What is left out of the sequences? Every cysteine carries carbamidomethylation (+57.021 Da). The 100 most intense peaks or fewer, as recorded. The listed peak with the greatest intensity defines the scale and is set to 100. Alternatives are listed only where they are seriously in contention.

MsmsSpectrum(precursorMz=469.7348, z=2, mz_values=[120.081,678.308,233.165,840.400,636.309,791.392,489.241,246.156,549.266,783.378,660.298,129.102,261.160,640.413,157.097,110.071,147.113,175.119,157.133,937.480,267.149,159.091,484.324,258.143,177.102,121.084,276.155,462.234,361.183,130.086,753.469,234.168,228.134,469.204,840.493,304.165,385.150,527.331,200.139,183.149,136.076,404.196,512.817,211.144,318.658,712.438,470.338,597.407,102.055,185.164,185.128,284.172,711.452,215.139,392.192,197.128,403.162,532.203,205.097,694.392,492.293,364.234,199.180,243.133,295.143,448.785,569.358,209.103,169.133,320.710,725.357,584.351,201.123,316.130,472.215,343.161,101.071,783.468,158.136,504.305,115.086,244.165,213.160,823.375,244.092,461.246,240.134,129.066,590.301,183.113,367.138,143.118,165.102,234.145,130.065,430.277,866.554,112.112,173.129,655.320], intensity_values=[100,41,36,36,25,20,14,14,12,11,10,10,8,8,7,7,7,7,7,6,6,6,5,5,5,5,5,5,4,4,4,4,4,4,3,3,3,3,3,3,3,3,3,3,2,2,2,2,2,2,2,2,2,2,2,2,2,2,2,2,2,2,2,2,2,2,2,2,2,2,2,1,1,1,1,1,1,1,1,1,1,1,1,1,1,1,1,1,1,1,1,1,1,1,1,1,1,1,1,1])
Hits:
* FLESWEK (0.99)
Theoretical neutral mass: 937.4545 Da
Precursor error: +0.5 ppm
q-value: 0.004
Observed mass: 937.455 Da
Residues the ladder does not order: none
Assigned peaks:
ion	m/z
immonium F	120.081
y5	678.308
a2	233.165
y6	791.392
y4	549.266
y5-18	660.298
y1-18	129.102
b2	261.160
y1	147.113
immonium W	159.091
y2-18	258.143
immonium F iso1	121.084
y2	276.155
y3	462.234
y1-17	130.086
a2 iso1	234.168
internal-ESW-18	385.150
immonium E	102.055
internal-LE-28	215.139
internal-ESW	403.162
internal-ESWE	532.203
internal-LE	243.133
internal-WE	316.130

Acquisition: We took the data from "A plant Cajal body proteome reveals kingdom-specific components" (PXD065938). Sample origin: Nicotiana benthamiana. Recorded for this sample: material: leaf nuclear fractions and isolated Cajal bodies; extract: fluorescence-activated sorted nuclei and particles, crosslink reversed; method: label-free, Orbitrap Exploris 480, top20 HCD; pooled peak list. The digesting enzyme was trypsin. Processing: isotope clusters collapsed and converted to charge 1; other peaks left as measured.